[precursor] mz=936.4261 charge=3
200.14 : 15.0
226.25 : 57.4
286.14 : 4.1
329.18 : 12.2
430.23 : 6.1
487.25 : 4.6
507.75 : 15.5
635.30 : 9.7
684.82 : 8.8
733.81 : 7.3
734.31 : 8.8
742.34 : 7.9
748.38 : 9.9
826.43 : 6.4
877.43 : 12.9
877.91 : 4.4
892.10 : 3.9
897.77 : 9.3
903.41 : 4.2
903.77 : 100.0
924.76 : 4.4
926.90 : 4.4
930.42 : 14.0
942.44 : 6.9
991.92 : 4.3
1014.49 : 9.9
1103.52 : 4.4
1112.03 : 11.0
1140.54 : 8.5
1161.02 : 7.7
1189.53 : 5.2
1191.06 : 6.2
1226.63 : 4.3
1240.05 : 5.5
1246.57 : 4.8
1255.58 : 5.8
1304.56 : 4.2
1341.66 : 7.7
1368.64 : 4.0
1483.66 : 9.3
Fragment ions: y5 at 635.30 | y6 +I at 748.38 | y7 +E at 877.43 | y8 +H at 1014.49 | y8++ at 507.75 | y12++ at 733.81 | y16++ at 926.90 | y20++ at 1161.02 | y21++ +G at 1189.53 | y22++ +T at 1240.05 | y23++ +E at 1304.56 | b2 +AK at 200.14 | b3 +E at 329.18 | b4 +T at 430.23 | b5 +G at 487.25 | b8 +PEI at 826.43 | b12 at 1226.63 | b13 +D at 1341.66 | y12-H3PO4++ at 684.82 | y13-H3PO4 at 1483.66 | y13-H3PO4++ at 742.34 | y16-H3PO4++ at 877.91 | y17-H3PO4++ at 942.44 | y20-H3PO4++ at 1112.03 | y21-H3PO4++ at 1140.54 | y22-H3PO4++ at 1191.06 | y23-H3PO4++ at 1255.58 | precursor-H3PO4+++ at 903.77 | precursor-H2O+++ at 930.42 | int AVD at 286.14 | y12++ M+1 at 734.31
Ranking: {"AKETGPEIETAVDGES(ph)VHEIETTER": "99%"}
Modifications: phosphorylation on S16
Precursor error: +0.7 ppm
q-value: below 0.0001
Neutral mass: 2806.256 Da
Order taken from the database: A1-K2, P6-I8, T10-V12, G14-V17, E21-R25

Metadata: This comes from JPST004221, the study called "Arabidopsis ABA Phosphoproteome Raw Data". Taxon: Arabidopsis thaliana. Sample details: strain: Col-0; genotype: wild type; material: root; treatment: abscisic acid (ABA); dose: 50 µM; time: 0 min; extract: phosphopeptide enrichment (HAMMOC). The protease here was trypsin. Which instrument and fragmentation? Q Exactive and HCD.